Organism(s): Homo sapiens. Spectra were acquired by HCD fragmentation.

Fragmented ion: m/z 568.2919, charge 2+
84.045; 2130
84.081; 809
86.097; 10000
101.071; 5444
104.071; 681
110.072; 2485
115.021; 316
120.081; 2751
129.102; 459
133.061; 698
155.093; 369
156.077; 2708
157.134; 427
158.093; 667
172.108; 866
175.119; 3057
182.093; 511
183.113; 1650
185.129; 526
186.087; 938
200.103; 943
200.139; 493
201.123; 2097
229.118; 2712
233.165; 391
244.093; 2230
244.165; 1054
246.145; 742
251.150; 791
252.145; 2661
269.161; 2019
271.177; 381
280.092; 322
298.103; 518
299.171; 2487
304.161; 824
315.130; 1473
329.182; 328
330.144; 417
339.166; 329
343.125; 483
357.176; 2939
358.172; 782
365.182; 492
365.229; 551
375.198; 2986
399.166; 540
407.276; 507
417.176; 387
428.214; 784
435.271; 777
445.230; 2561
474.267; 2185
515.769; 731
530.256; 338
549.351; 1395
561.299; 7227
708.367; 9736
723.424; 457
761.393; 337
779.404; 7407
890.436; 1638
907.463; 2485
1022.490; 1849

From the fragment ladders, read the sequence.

The precursor has m/z 568.2919 and charge 2+, which gives a neutral mass of 1134.569 Da.

The y series is read from the C-terminus and starts from water plus a proton (19.018):
y1 175.119: +156.101 = R
y2 304.161: +129.042 = E
y3 375.198: +71.037 = A
y4 474.267: +99.069 = V
y5 561.299: +87.032 = S
y6 708.367: +147.068 = F
y7 779.404: +71.037 = A
y8 907.463: +128.059 = Q
y9 1022.490: +115.027 = D
The gap from the last y ion to the whole peptide (MH+) is 113.09, which corresponds to L/I

b-ion ladder, read starting at the N-terminus, from a single proton (1.007):
b2 229.118: +228.111 = a gap, perhaps D + L/I, or E + V, or M + P
b3 357.176: +128.058 = Q
b4 428.214: +71.038 = A

The peptide assignment is LDQAFSVAER, for which the calculated mass is 1134.567 Da. These steps cannot tell L from I.

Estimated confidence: near certain
Fragment annotation: imm. E-H2O = 84.045, imm. L/I = 86.097, imm. Q = 101.071, imm. F = 120.081, y1-NH3 = 158.093, int. QA-CO = 172.108, y1 = 175.119, int. QA = 200.103, a2 = 201.123, b2 = 229.118, int. DQ = 244.093, y2 = 304.161, int. DQA = 315.130, a3 = 329.182, b3-H2O = 339.166, b3 = 357.176, y3-NH3 = 358.172, y3 = 375.198, b4 = 428.214, y8-H2O^2 = 445.230, y4 = 474.267, y5 = 561.299, y6 = 708.367, y7 = 779.404, y8-NH3 = 890.436, y8 = 907.463, y9 = 1022.490